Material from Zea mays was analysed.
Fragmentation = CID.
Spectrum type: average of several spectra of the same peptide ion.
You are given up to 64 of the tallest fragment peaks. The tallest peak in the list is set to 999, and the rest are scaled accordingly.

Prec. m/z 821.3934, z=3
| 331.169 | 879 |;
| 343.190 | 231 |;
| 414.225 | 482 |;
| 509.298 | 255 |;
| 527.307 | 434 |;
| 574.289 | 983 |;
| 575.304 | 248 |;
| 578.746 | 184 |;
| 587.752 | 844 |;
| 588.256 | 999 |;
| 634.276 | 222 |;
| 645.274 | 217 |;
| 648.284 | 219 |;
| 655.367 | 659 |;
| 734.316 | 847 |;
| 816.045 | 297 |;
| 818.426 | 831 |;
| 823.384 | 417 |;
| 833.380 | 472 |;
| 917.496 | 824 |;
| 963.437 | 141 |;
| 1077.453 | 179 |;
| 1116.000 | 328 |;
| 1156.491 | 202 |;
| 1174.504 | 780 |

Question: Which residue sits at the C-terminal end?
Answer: Residue: lysine (K).

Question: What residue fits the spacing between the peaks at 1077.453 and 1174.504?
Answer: It works out to 97.051, which fits proline (P) (residue mass 97.053).

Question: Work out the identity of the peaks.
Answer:
574.289,y5
734.316,y6 +C(+57.02)
833.380,y7 +V
1077.453,y9 +DE
1174.504,y10 +P
587.752,y10(2+)
343.190,b3 +TLQ
414.225,b4 +A
527.307,b5 +L
655.367,b6 +Q
818.426,b7 +Y
917.496,b8 +V
331.169,y2-H2O
1156.491,y10-H2O
578.746,y10-H2O(2+)
1116.000,y19-NH3(2+)
509.298,b5-H2O
588.256,y10(2+) isotope

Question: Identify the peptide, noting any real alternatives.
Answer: TLQALQYVQENPDEVC(+57.02)PAGW(+15.99)K [secure, 99%]

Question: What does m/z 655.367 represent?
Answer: m/z: 655.367 | Ion: b6 | Description: the first 6 residues (TLQALQ), charge 1+

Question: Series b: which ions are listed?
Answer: b3, b4, b5, b6, b7 and b8.

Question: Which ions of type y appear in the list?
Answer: y5, y6, y7, y9 and y10.